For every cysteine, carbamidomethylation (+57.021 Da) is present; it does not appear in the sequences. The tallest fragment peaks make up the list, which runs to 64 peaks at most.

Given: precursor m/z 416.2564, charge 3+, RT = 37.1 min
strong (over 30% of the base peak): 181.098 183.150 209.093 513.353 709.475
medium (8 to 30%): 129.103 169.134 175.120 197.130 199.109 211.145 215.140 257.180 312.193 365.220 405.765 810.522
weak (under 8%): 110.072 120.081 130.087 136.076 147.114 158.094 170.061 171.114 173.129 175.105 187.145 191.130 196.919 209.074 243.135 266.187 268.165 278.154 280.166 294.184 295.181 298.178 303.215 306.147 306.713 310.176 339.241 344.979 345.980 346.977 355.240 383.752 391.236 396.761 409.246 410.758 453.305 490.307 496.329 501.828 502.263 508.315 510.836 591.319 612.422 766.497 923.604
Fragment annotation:
175.120 y1
303.215 y2
513.353 y4
257.180 y4^2+
612.422 y5
306.713 y5^2+
709.475 y6
355.240 y6^2+
810.522 y7
405.765 y7^2+
923.604 y8
510.836 y9^2+
158.094 y1-NH3
496.329 y4-NH3
396.761 y7-H2O^2+
453.305 y8-H2O^2+
501.828 y9-H2O^2+
209.093 b2-H2O
306.147 b3-H2O
199.109 a2
169.134 int PV-CO
183.150 int PL-CO
187.145 int LT-CO
197.130 int PV
211.145 int PL
215.140 int LT
280.166 int TPV-H2O
294.184 int PVP
298.178 int TPV
312.193 int PLT
339.241 int PLK
409.246 int PPLT
508.315 int PLTPV
Peptide: EPPLTPVPLKR (secure)
Mods: none | Elemental formula: C58H99N15O15 | Monoisotopic mass: 1245.7445 Da | Share of listed intensity explained: 80% | Backbone bonds with an ion: 8 of 10 | Observed mass: 1245.747 Da | Order not shown by the fragments: E1-P2, P8-L9

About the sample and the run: This one is from Homo sapiens. The digestion used trypsin. Fragmentation was carried out by HCD.